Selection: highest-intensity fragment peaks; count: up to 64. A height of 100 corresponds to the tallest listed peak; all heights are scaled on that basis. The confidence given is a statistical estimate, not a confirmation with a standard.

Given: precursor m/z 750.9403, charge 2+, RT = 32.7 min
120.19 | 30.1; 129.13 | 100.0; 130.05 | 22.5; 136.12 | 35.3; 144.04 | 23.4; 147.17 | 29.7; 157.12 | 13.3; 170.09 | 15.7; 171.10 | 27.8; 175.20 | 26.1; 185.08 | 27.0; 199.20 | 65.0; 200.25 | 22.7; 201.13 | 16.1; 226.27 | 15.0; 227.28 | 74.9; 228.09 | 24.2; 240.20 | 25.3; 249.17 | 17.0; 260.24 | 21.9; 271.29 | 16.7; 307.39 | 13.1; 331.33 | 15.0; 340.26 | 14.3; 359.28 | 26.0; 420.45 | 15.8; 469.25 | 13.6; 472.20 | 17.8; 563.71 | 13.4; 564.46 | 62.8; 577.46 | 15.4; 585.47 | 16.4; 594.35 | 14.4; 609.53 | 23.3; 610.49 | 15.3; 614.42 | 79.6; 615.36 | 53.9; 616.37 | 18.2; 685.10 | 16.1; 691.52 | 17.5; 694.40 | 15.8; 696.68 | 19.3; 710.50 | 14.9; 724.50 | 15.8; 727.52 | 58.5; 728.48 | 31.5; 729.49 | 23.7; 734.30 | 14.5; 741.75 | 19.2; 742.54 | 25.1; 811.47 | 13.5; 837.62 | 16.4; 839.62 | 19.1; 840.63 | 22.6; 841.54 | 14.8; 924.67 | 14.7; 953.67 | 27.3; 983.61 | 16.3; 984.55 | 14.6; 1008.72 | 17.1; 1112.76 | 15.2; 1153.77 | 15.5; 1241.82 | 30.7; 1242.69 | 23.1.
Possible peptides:
- RINIINLSTSEKI	firm, 99%
PTMs: none | Molecular formula: C65H117N19O21 | Theoretical neutral mass: 1499.8671 Da | Explained intensity: 18% | Backbone bonds with an ion: 5 of 12 | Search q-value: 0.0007 | Protein match: NADH-quinone oxidoreductase subunit B (nuoB, P57253) | Position in protein: 212-224 | Order not fixed by the main ion series: R1-N6, T9-S10, K12-I13
Fragment assignments: 129.13 is a1, 260.24 is y2, 469.25 is a4, 577.46 is y5, 724.50 is b6, 741.75 is prec-H2O²⁺, 837.62 is b7, 924.67 is b8, 1112.76 is b10, 1241.82 is b11, 1242.69 is b11 M+1

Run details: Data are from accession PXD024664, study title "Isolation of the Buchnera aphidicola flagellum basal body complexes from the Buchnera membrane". Source organism: Buchnera aphidicola str. APS (Acyrthosiphon pisum). Sample details: strain: APS (symbiont of Acyrthosiphon pisum); material: Buchnera cells isolated from pea aphids; host: Acyrthosiphon pisum line LSR1, 4th instar. Proteins were subjected to digestion with trypsin. The data come from Orbitrap Fusion. Low-resolution MS/MS; allow 0.5 m/z on fragment masses.